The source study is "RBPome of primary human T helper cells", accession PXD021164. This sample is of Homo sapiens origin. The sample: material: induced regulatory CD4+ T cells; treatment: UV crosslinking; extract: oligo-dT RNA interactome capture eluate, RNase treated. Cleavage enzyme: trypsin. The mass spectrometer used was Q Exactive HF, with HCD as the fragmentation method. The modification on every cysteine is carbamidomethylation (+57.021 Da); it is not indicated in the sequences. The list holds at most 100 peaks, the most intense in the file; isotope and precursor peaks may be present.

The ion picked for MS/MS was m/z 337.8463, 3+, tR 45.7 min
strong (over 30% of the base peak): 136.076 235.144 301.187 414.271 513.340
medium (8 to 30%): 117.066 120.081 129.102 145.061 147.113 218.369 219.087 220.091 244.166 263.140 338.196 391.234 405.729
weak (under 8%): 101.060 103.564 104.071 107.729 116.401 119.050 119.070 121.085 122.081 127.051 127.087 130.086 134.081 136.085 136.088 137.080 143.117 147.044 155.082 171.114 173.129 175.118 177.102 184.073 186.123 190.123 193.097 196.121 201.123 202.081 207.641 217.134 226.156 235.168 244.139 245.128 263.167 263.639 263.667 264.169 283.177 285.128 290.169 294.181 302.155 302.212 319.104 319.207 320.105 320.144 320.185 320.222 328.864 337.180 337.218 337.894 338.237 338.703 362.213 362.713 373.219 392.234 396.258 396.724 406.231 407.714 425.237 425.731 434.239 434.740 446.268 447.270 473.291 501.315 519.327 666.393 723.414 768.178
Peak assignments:
  147.11 y1
  294.18 y2
  391.23 y3
  196.12 y3++
  519.33 y4
  666.39 y5
  723.41 y6
  362.21 y6++
  405.73 y7++
  434.24 y8++
  145.06 b2
  202.08 b3
  129.10 y1-H2O
  130.09 y1-NH3
  501.32 y4-H2O
  396.72 y7-H2O++
  425.24 y8-H2O++
  425.73 y8-NH3++
  127.05 b2-H2O
  184.07 b3-H2O
  117.07 a2
  120.08 F immonium
  121.09 F immonium 13C
  362.71 y6++ 13C
  392.23 y3 13C
  406.23 y7++ 13C
  434.74 y8++ 13C
Candidates, best first:
1. GSGSGFKPFK	very high
Bonds covered: 8 of 9
Neutral mass: 1010.517 Da
Stretches of unproven order: G1-S2